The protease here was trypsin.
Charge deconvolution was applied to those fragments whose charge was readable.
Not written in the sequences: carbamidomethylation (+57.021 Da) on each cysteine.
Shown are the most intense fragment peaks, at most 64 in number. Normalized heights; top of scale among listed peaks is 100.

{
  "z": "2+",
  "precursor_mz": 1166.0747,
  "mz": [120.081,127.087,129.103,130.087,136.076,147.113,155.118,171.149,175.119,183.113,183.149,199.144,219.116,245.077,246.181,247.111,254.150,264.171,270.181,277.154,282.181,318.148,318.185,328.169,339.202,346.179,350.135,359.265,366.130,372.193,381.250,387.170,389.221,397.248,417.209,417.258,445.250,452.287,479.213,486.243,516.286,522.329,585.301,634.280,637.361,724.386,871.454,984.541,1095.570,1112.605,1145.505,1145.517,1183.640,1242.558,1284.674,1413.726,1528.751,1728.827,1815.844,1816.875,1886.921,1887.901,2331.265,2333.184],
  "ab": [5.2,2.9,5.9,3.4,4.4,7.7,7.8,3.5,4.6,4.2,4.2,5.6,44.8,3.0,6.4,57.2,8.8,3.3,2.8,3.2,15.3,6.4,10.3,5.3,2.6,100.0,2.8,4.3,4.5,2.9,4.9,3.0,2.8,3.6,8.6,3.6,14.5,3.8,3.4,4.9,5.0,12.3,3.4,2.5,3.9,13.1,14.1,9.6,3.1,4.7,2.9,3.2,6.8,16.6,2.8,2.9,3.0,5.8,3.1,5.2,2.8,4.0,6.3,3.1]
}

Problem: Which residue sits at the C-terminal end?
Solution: Lysine, written K.

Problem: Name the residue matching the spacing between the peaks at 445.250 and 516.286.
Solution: Gap 71.036: alanine (A), residue mass 71.037.

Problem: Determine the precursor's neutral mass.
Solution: It comes to 2330.135 Da, via (m/z − 1.00728) × 2.

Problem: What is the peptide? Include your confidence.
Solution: M[Oxidation]VVVASAEDETAQLFSDYLVK - 0.99

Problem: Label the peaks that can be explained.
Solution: 120.081 immonium F; 129.103 y_1-H2O; 130.087 y_1-NH3; 136.076 immonium Y; 147.113 y_1; 171.149 int(VV-CO); 183.113 b_2-CH4SO; 199.144 int(VV); 219.116 a_2; 245.077 int(ED); 246.181 y_2; 247.111 b_2; 270.181 int(VVA); 277.154 int(YL); 282.181 b_3-CH4SO; 318.185 a_3; 328.169 b_3-H2O; 346.179 b_3; 350.135 int(FSD); 359.265 y_3; 366.130 int(SDY); 381.250 b_4-CH4SO; 389.221 int(QLF); 445.250 b_4; 452.287 b_5-CH4SO; 479.213 int(SDYL); 516.286 b_5; 522.329 y_4; 585.301 b_6-H2O; 637.361 y_5; 724.386 y_6; 871.454 y_7; 984.541 y_8; 1095.570 y_9-NH3; 1112.605 y_9; 1183.640 y_10; 1284.674 y_11; 1413.726 y_12; 1528.751 y_13; 1728.827 y_15; 1815.844 y_16; 1886.921 y_17